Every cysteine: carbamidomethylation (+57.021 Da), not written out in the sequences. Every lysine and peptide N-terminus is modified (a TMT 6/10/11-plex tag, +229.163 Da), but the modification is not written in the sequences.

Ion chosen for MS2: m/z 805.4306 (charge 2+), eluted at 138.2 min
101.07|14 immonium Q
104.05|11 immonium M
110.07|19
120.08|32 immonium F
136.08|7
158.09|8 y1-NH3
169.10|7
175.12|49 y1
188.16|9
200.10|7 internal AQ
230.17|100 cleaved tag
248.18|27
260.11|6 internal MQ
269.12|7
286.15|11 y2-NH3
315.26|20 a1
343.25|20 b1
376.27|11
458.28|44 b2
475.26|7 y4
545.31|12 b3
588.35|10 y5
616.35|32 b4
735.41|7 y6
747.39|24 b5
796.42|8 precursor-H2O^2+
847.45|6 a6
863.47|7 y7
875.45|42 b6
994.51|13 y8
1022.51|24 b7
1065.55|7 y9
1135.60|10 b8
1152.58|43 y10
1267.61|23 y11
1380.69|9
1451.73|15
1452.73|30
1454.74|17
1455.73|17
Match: LDSAMQFLTAQR, probability 99%
Modifications: only the fixed ones
Precursor error: -1.9 ppm
Bond coverage: 9 of 11
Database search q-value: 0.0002

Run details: Sample organism: Mus musculus. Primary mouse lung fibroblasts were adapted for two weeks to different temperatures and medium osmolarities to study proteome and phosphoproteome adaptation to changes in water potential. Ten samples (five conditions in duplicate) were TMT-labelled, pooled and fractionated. Sample details: material: primary lung fibroblasts; tmt channels: control, hypoosmotic, hyperosmotic, low temperature, high temperature (duplicates) mixed in one run. Enzymatic digestion was performed using trypsin. Recorded with HCD fragmentation (instrument: Q Exactive).